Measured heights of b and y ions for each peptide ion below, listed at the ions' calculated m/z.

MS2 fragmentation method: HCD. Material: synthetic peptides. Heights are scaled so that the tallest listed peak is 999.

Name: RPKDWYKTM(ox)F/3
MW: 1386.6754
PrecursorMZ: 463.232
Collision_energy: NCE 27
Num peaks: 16
166.0863 999 y1
249.1452 500 b4++
254.1611 312 b2
313.1216 125 y2
342.1848 312 b5++
382.2561 375 b3
423.7165 125 b6++
487.7640 312 b7++
497.2831 749 b4
538.2878 375 b8++
542.2643 500 y4
611.8055 437 b9++
683.3624 125 b5
705.3276 687 y5
846.4257 125 b6
891.4069 187 y6

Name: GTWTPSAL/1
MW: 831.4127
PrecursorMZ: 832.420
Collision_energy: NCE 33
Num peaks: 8
132.1019 30 y1
159.0764 120 b2
203.1390 70 y2
290.1711 100 y3
345.1557 50 b3
387.2238 999 y4
446.2034 110 b4
488.2715 110 y5

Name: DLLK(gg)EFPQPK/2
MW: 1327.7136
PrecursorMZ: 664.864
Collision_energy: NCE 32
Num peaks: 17
147.1128 120 y1
229.1183 649 b2
244.1656 949 y2
342.2024 90 b3
372.2242 50 y3
469.2769 759 y4
494.2665 320 y7++
550.8086 559 y8++
584.3402 80 b4
607.3506 50 y9++
616.3453 569 y5
713.3828 50 b5
745.3879 999 y6
860.4512 100 b6
987.5258 849 y7
1085.5626 90 b8
1100.6099 300 y8

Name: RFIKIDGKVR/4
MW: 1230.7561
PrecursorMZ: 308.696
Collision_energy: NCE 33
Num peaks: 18
175.1190 629 y1
201.6448 50 y3++
230.1555 200 y4++
274.1874 999 y2
287.6690 50 y5++
304.1768 490 b2
329.7236 30 b5++
344.2110 20 y6++
387.2371 20 b6++
402.2823 60 y3
408.2585 20 y7++
417.2609 240 b3
459.3038 390 y4
529.3295 10 b9++
545.3558 250 b4
574.3307 509 y5
658.4399 20 b5
687.4148 160 y6

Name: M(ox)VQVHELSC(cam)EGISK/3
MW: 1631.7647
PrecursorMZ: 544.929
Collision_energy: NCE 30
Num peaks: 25
147.1128 278 y1
234.1448 644 y2
247.1111 244 b2
267.1501 22 y5++
306.1521 44 b5++
347.2289 33 y3
370.6734 200 b6++
375.1697 133 b3
390.6815 100 y7++
404.2504 377 y4
427.2155 55 b7++
474.2381 133 b4
533.2930 278 y5
580.2742 721 y10++
611.2970 33 b5
629.8085 366 y11++
693.3236 455 y6
693.8377 566 y12++
740.3396 133 b6
743.3719 411 y13++
780.3557 999 y7
853.4236 233 b7
893.4397 588 y8
1022.4823 333 y9
1159.5413 155 y10

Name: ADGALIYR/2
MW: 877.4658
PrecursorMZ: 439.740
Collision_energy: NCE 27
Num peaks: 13
175.1190 170 y1
187.0713 589 b2
244.0928 649 b3
282.6788 100 y4++
315.1299 200 b4
318.1974 10 y5++
338.1823 450 y2
428.2140 60 b5
451.2664 839 y3
564.3504 999 y4
635.3875 130 y5
692.4090 839 y6
807.4359 210 y7